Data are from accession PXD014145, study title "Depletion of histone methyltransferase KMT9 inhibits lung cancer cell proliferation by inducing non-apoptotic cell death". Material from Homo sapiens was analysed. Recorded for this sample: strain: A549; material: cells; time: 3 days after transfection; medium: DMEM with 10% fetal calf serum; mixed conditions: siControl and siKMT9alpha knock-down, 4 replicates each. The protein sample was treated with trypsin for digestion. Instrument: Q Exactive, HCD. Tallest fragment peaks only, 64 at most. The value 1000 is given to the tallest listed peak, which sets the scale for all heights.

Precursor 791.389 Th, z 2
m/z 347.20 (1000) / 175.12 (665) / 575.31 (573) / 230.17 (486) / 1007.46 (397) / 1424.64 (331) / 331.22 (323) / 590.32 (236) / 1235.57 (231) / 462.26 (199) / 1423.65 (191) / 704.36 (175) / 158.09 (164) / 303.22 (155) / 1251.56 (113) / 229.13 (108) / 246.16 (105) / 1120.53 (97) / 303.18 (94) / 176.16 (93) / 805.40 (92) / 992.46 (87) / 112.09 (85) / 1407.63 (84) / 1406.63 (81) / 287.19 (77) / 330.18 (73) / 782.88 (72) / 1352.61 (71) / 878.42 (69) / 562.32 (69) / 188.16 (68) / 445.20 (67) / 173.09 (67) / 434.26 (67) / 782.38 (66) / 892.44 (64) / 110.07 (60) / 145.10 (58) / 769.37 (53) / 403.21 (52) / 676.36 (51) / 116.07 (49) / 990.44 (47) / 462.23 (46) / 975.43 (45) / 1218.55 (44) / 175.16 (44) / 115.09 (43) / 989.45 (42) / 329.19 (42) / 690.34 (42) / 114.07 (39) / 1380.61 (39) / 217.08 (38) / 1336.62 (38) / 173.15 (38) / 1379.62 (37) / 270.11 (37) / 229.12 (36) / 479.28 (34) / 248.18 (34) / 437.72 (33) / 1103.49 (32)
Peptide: (tmt)-TMQNTSDLDTAR 99%
PTMs: a TMT 6/10/11-plex tag on the N-terminus
Molecular formula: C60[13C]4H109N18[15N]O25S
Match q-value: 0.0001
Protein: Junction plakoglobin (JUP, P14923)
Residues: 192-203
Species: Homo sapiens
Measured neutral mass: 1580.763 Da
Peak identities: 347.20 y3 | 175.12 y1 | 575.31 y5 | 230.17 tag ion | 1007.46 b7 | 331.22 b1 | 590.32 b3 | 1235.57 b9 | 462.26 b2 | 704.36 b4 | 158.09 y1-NH3 | 303.22 a1 | 1251.56 y11 | 229.13 y2-NH3 | 246.16 y2 | 805.40 b5 | 992.46 y9 | 112.09 Imm-R-NH3 | 330.18 y3-NH3 | 782.88 precursor-NH3^2 | 878.42 y8 | 562.32 a3 | 445.20 y4-NH3 | 173.09 internal-TA | 434.26 a2 | 782.38 precursor-H2O^2 | 892.44 b6 | 145.10 internal-TA-CO | 676.36 a4 | 990.44 b7-NH3 | 462.23 y4 | 975.43 y9-NH3 | 1218.55 b9-NH3 | 989.45 b7-H2O | 329.19 y3-H2O | 690.34 y6 | 217.08 internal-DT | 1336.62 b10 | 229.12 internal-DL | 1103.49 y10-NH3